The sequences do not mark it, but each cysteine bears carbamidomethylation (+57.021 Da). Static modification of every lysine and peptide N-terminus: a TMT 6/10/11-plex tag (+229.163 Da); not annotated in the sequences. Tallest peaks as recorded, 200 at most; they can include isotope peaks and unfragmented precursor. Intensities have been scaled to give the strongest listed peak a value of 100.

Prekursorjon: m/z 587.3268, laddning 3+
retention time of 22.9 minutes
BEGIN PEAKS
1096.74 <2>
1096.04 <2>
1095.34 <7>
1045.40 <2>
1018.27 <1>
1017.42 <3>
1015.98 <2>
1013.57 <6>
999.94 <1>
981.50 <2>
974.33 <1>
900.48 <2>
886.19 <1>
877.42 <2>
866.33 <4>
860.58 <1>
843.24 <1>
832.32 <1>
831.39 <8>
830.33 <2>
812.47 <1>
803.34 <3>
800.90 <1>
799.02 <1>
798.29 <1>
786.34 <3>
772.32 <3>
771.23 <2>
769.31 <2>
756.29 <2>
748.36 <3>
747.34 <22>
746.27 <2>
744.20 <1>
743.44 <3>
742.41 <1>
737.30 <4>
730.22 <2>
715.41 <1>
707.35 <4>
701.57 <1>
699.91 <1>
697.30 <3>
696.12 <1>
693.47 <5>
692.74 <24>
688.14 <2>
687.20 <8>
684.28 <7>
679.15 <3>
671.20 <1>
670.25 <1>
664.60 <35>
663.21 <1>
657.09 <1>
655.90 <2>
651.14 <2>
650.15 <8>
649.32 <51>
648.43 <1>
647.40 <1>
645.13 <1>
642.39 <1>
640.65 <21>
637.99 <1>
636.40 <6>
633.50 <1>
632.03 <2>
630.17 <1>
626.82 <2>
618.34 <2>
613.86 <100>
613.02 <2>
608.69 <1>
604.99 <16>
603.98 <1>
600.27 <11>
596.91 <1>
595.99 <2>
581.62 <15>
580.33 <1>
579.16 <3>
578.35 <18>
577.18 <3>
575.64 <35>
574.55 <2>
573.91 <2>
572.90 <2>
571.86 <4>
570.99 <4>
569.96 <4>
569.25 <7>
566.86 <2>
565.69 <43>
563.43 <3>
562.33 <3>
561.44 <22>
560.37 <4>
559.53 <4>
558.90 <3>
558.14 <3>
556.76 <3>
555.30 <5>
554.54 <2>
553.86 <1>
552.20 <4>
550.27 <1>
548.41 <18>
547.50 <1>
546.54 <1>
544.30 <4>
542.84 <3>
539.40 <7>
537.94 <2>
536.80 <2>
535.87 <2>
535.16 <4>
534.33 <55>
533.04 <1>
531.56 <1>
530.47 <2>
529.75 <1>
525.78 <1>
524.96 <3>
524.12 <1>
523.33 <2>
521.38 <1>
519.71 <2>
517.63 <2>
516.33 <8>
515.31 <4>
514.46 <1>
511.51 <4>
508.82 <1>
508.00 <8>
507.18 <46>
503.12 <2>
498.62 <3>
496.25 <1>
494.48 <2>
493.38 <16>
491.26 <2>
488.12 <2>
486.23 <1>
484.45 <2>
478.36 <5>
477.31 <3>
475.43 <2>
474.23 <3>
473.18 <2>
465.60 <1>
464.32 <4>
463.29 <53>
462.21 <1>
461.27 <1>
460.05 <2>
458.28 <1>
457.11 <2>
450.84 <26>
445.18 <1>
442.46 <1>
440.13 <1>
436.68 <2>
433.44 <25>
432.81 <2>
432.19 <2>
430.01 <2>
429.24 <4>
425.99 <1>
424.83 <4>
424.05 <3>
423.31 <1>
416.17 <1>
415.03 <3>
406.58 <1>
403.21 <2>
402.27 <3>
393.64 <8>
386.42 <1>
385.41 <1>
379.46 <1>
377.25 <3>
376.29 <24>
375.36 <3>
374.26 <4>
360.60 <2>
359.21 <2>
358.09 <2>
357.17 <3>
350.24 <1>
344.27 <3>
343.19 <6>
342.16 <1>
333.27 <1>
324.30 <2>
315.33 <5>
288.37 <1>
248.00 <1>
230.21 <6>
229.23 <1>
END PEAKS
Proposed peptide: GQHYANIWQGK
Reliability: high, 99%
Modified residues: only the fixed ones | Formula: C75[13C]8H124N20[15N]2O20 | Bonds covered: 7 of 10 | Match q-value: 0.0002 | Species: Mus musculus | Order not fixed by the main ion series: G1-H3, Y4-A5
Assigned peaks: 534.33: b3-H2O, 507.18: b7++, 664.60: b9++, 450.84: b6++, 433.44: y2, 692.74: b10++, 376.29: y1, 561.44: y3, 747.34: y4, 604.99: y8++, 581.62: precursor-H2O+++, 600.27: b8++, 393.64: b5++, 1013.57: b7, 535.16: b3-H2O iso1, 748.36: y4 iso1, 377.25: y1 iso1, 562.33: y3 iso1, 900.48: b6

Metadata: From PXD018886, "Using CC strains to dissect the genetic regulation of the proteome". The specimen is from Mus musculus. Recorded for this sample: material: liver; strain: Collaborative Cross inbred strains (mixed); mixed: 10 Collaborative Cross mice of both sexes plus pooled reference channel. Digestion enzyme: trypsin. For these measurements the instrument was Orbitrap Fusion Lumos and fragmentation was done by CID. Low-resolution MS/MS; allow 0.5 m/z on fragment masses.